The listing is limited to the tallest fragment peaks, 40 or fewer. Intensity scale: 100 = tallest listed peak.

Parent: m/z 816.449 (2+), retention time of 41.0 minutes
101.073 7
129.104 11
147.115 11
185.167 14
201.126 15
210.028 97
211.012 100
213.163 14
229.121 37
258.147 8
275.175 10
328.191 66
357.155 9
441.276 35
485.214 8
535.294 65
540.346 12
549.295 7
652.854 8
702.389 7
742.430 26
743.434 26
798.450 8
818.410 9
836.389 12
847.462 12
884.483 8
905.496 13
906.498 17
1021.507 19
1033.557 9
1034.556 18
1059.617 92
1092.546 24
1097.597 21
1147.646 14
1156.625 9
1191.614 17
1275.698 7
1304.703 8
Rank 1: DIVIVAGKGEDPYQK, probability 99%
Mods: none
Elemental formula: C73H118N18O24
Matched intensity: 46%
Bond coverage: 9 of 14
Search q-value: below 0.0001
Residues whose order the peaks leave open: D1-I2, G7-K8, G9-D11, P12-Y13
Peak assignments: Imm-Q = 101.07, y1-H2O = 129.10, y1 = 147.12, int IV-CO = 185.17, a2 = 201.13, int IV = 213.16, b2 = 229.12, y2-NH3 = 258.15, y2 = 275.18, b3 = 328.19, b4 = 441.28, y4 = 535.29, b5 = 540.35, y12^2 = 652.85, y13^2 = 702.39, y7 = 836.39, y9 = 1021.51, y10 = 1092.55, b11 = 1097.60, y11 = 1191.61, y12 = 1304.70

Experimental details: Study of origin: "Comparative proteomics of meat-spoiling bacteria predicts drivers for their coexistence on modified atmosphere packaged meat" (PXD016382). Sample conditions: material: bacterial cells; medium: meat simulation medium; time: exponential growth phase. Digest: trypsin. The mass spectrometer used was Q Exactive HF-X, with HCD as the fragmentation method.